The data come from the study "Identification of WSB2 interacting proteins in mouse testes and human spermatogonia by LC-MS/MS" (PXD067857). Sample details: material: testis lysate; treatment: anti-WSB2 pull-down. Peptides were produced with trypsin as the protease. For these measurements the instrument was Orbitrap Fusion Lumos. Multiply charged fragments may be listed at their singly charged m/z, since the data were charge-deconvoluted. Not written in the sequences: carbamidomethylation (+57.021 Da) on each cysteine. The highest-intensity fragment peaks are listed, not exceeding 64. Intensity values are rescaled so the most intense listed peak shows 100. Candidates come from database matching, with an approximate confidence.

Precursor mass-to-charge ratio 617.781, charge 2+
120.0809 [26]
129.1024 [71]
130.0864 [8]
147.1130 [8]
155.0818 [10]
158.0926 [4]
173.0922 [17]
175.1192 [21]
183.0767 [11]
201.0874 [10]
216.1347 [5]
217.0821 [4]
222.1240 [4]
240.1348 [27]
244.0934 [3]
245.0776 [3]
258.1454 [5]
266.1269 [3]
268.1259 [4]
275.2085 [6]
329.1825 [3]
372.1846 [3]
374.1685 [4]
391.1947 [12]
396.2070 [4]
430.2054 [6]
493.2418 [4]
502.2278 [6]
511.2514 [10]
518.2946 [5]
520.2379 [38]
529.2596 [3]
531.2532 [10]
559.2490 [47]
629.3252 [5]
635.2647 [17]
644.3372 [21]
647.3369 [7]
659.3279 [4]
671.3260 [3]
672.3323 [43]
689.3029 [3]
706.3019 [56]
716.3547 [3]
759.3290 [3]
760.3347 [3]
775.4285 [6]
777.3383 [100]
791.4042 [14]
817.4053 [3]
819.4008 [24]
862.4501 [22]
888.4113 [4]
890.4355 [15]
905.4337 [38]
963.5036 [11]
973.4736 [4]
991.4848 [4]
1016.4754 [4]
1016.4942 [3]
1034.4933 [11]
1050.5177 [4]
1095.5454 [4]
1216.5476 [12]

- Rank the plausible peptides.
  EAEKAADESER (prob. 99%)

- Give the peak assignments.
  y(1)-NH3 158.0926
a(2) 173.0922
y(1) 175.1192
b(2)-H2O 183.0767
b(2) 201.0874
int ES 217.0821
int EK-H2O 240.1348
int DE 245.0776
int EK 258.1454
int AEK 329.1825
y(3)-NH3 374.1685
y(3) 391.1947
y(4)-H2O 502.2278
b(5)-H2O 511.2514
y(4) 520.2379
b(5) 529.2596
y(5) 635.2647
y(6) 706.3019
y(7)-H2O 759.3290
y(7) 777.3383
y(8)-NH3 888.4113
y(8) 905.4337
y(9)-H2O 1016.4754

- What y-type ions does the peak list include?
  y1, y3, y4, y5, y6, y7 and y8.